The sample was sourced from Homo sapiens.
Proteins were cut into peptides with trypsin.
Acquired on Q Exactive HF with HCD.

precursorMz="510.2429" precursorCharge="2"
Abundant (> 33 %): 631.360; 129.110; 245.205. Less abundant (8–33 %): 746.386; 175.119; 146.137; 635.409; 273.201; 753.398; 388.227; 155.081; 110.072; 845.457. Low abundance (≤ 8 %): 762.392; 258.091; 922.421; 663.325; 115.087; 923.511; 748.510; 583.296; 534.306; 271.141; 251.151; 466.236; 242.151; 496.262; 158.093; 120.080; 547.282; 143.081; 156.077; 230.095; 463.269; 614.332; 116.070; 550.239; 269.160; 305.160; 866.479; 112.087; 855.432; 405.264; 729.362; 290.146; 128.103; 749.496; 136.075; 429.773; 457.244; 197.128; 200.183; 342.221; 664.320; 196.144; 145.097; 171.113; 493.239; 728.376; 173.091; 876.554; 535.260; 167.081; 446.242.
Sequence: PC[Carbamidomethyl]VLTNC[Carbamidomethyl]R (very likely)
Modifications: carbamidomethylation on C2 and carbamidomethylation on C7
Chemical formula: C40H70N14O13S2
Calculated mass: 1018.4688 Da
Bonds covered: 5 of 7
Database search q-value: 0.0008
From protein: 4-trimethylaminobutyraldehyde dehydrogenase (ALDH9A1, P49189)
Residues whose order the peaks leave open: T5-C7
Interpreted peaks: 112.087 imm R-NH3, 158.093 y1-NH3, 175.119 y1, 230.095 a2, 258.091 b2, 550.239 y4, 663.325 y5, 762.392 y6, 922.421 y7